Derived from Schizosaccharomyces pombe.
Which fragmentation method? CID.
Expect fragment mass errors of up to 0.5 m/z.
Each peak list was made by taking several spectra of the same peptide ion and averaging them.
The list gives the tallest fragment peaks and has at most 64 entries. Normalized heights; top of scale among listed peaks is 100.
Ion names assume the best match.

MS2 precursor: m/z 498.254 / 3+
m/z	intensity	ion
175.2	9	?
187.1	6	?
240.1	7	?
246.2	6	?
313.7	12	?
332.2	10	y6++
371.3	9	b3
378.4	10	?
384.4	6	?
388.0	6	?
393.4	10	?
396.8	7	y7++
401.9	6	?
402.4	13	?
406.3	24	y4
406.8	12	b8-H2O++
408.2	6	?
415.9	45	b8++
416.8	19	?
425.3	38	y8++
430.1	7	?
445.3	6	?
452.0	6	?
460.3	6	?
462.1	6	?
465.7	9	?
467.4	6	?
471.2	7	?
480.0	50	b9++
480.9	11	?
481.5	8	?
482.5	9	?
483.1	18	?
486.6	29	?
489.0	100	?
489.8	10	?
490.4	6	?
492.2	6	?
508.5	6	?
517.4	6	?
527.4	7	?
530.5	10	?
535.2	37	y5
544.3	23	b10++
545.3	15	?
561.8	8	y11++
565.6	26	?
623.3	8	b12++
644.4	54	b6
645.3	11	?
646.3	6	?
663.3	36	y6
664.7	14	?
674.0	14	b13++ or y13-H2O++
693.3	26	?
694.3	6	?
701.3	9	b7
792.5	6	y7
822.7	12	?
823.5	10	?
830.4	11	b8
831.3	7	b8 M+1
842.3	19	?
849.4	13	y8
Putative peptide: KLESSVGEQESATK
Confidence: 0.99
Modifications: none
Chemical formula: C61H105N17O26
Protein match: ATP-dependent RNA helicase mtr4 (mtr4, O14232)
Residues the ladder does not order: K1-E3, S4-V6, S11-A12, T13-K14